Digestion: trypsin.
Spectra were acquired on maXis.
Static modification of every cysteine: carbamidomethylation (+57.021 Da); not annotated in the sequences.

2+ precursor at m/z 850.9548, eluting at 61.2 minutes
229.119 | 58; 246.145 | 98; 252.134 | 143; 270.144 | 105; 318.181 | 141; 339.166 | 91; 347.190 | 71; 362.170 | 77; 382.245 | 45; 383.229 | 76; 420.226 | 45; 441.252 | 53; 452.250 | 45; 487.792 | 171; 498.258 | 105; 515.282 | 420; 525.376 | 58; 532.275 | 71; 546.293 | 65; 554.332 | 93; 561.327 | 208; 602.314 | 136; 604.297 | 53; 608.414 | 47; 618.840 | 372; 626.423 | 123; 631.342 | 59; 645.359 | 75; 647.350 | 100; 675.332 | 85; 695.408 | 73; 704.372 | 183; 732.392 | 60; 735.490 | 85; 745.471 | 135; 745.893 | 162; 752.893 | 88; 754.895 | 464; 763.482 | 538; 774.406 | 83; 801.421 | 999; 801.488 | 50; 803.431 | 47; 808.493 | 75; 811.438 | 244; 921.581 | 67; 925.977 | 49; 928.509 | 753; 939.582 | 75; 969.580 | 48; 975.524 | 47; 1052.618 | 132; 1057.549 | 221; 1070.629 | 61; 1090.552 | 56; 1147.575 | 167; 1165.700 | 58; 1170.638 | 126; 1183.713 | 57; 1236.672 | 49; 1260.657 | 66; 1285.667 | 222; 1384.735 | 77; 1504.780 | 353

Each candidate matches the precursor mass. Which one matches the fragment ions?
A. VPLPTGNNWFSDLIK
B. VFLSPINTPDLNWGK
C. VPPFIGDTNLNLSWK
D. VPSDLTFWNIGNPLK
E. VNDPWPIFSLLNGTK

C

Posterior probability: 99%
Annotated peaks: y3 = 420.226; b4 = 441.252; b5 = 554.332; y5 = 647.350; y12++ = 704.372; y13++ = 752.893; y14++ = 801.421; y8 = 975.524; y9 = 1090.552; y10 = 1147.575; y11 = 1260.657; y13 = 1504.780
Likely interfering peptide: AVFVDLEPTVIDEVR/2 at m/z 851.46, with b3 = 318.181; b5 = 532.275; y5 = 631.342; b6 = 645.359; b7 = 774.406; y8 = 928.509; y9 = 1057.549; y10 = 1170.638; y11 = 1285.667; y12 = 1384.735